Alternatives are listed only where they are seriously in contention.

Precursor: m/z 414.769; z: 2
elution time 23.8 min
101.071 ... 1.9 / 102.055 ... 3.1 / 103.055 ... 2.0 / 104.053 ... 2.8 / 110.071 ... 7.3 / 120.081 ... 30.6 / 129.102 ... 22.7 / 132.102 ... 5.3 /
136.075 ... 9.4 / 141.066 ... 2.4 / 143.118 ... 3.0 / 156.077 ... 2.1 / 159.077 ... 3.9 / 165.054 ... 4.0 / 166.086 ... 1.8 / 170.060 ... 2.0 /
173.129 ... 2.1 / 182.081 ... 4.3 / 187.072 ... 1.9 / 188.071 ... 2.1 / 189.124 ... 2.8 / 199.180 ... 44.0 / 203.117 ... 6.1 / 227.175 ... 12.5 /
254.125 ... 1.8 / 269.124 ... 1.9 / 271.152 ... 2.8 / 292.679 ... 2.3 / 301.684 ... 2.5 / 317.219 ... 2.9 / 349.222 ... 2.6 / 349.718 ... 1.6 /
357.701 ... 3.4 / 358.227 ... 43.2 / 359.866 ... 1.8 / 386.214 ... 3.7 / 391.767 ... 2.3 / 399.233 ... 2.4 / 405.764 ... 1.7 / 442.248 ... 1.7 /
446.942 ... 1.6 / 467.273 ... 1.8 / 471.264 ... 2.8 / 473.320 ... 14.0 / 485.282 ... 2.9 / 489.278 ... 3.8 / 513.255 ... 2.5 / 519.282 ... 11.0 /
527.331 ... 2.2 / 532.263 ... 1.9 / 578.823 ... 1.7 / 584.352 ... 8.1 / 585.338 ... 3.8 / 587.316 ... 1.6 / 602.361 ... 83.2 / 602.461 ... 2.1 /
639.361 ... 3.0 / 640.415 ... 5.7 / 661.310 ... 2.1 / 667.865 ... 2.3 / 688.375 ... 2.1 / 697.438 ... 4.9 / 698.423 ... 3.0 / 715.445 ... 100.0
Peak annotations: 132.102 [y1], 189.124 [y2], 317.219 [y3], 473.320 [y4], 602.361 [y5], 301.684 [y5++], 715.445 [y6], 358.227 [y6++], 227.175 [b2], 640.415 [b5], 697.438 [b6], 349.222 [b6++], 584.352 [y5-H2O], 585.338 [y5-NH3], 292.679 [y5-H2O++], 698.423 [y6-NH3], 199.180 [a2], 405.764 [precursor-H2O++], 399.233 [internal LER], 471.264 [internal ERKG], 527.331 [internal LERK], 102.055 [imm(E)]
Best match: ILERKGL
Posterior probability: 99%
Molecular formula: C37H69N11O10 | Bond coverage: 6 of 6 | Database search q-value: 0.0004 | Protein: IQ motif and SEC7 domain-containing protein 2 (IQSEC2, Q5JU85) | Species: Homo sapiens | Stretches of unproven order: none

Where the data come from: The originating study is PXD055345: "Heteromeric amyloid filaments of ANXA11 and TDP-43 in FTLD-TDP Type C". This sample is of Homo sapiens origin. Experimental condition: material: prefrontal cortex, sarkosyl-insoluble filament extract; clinical group: FTLD-TDP type C; extract: sarkosyl-insoluble, chymotrypsin digest; fraction: 3. The peptides come from proteins digested with chymotrypsin. For these measurements the instrument was Q Exactive Plus and fragmentation was done by HCD.